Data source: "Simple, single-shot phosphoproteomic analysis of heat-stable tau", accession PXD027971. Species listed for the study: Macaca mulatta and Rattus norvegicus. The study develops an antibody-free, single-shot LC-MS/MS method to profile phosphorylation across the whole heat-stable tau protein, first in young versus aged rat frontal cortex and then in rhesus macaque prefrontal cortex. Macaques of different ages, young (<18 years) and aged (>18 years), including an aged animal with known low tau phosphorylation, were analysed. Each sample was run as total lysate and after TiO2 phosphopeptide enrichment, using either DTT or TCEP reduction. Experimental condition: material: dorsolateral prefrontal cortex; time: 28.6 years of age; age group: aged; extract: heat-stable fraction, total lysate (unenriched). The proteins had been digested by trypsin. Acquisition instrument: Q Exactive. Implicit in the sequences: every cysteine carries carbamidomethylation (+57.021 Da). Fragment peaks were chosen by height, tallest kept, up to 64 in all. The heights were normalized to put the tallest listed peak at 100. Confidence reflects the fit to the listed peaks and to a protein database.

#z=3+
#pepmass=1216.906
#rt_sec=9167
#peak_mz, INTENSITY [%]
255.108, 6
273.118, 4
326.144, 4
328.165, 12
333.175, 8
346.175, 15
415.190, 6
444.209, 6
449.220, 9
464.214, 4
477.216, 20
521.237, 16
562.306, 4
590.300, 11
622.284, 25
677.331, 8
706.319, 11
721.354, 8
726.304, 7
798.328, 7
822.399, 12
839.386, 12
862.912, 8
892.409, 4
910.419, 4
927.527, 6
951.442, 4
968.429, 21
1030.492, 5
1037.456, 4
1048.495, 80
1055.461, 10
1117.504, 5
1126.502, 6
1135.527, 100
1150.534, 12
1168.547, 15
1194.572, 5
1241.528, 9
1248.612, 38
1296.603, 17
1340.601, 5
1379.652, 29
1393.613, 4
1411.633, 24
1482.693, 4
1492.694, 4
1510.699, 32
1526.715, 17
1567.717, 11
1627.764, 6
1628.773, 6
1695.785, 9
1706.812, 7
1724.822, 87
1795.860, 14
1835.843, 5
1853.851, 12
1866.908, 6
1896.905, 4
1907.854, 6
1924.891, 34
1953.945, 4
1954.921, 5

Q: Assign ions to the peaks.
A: y3 = 333.18, y4 = 464.21, y5 = 521.24, y6 = 622.28, y7 = 721.35, y8 = 822.40, y9 = 951.44, y10 = 1048.50, y11 = 1135.53, y12 = 1248.61, y13 = 1379.65, y14 = 1526.72, y15 = 1627.76, y16 = 1724.82, y16 2+ = 862.91, y17 = 1795.86, y18 = 1866.91, b7 = 726.30, b8 = 839.39, b9 = 968.43, b10 = 1055.46, b11 = 1168.55, b12 = 1296.60, b13 = 1411.63, b13 2+ = 706.32, b14 = 1510.70, b15 = 1567.72, b16 = 1695.79, b18 = 1853.85, b19 = 1924.89, y10-H2O = 1030.49, y16-H2O = 1706.81, b10-H2O = 1037.46, b11-H2O = 1150.53, b13-H2O = 1393.61, b14-H2O = 1492.69, b18-H2O = 1835.84, b19-NH3 = 1907.85, internal-GQS-H2O = 255.11, internal-GQS = 273.12, internal-PTF-H2O = 328.17, internal-PTF = 346.18, internal-SLQD = 444.21, internal-PTFM = 477.22, internal-PTFMI = 590.30, internal-PTFMIS = 677.33, y15 isotope = 1628.77

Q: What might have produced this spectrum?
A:
  GISEDSHLESLQDVGQSAAPTFMISPETVTGMGEK | confident

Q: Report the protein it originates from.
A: Microtubule-associated protein (MAP4, F7BEU8, Macaca mulatta), residues 583 to 617; the same sequence is also encoded elsewhere (other genes: 2).

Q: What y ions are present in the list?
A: y3, y4, y5, y6, y7, y8, y9, y10, y11, y12, y13, y14, y15, y16, y17 and y18.